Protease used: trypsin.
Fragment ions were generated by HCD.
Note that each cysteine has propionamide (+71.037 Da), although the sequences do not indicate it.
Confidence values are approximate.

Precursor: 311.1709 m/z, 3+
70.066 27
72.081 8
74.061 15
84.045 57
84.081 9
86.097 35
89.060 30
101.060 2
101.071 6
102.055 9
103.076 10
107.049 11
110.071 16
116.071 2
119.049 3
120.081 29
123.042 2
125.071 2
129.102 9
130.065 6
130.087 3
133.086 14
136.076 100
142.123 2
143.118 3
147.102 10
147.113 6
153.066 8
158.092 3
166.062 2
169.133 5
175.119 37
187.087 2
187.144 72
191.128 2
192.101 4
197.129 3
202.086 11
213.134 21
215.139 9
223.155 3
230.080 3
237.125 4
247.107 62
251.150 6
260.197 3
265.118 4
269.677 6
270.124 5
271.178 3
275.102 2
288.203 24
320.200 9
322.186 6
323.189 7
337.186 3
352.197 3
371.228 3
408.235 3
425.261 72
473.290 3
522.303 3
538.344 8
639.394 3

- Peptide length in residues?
  7 residues in total.

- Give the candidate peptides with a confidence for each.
  EYTIHLR
P(correct): 0.99

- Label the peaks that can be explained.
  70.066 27 n/a
72.081 8 n/a
74.061 15 T immonium
84.045 57 E-H2O immonium
84.081 9 n/a
86.097 35 L/I immonium
89.060 30 n/a
101.060 2 n/a
101.071 6 n/a
102.055 9 a1
103.076 10 n/a
107.049 11 n/a
110.071 16 H immonium
116.071 2 n/a
119.049 3 n/a
120.081 29 n/a
123.042 2 n/a
125.071 2 n/a
129.102 9 n/a
130.065 6 n/a
130.087 3 n/a
133.086 14 n/a
136.076 100 Y immonium
142.123 2 n/a
143.118 3 n/a
147.102 10 n/a
147.113 6 n/a
153.066 8 n/a
158.092 3 y1-NH3
166.062 2 n/a
169.133 5 n/a
175.119 37 y1
187.087 2 n/a
187.144 72 TI-CO internal
191.128 2 n/a
192.101 4 n/a
197.129 3 TI-H2O internal
202.086 11 n/a
213.134 21 y3²⁺
215.139 9 TI internal
223.155 3 IH-CO internal
230.080 3 n/a
237.125 4 n/a
247.107 62 n/a
251.150 6 IH internal
260.197 3 n/a
265.118 4 a2
269.677 6 y4²⁺
270.124 5 n/a
271.178 3 y2-NH3
275.102 2 b2-H2O
288.203 24 y2
320.200 9 y5²⁺
322.186 6 n/a
323.189 7 n/a
337.186 3 n/a
352.197 3 TIH internal
371.228 3 n/a
408.235 3 y3-NH3
425.261 72 y3
473.290 3 n/a
522.303 3 n/a
538.344 8 y4
639.394 3 y5

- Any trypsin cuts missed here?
  No site was missed.

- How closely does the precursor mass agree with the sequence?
  Calculation gives m/z 311.1714, hence an error of -1.5 ppm.

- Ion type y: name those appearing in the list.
  y1, y2, y3, y4 and y5.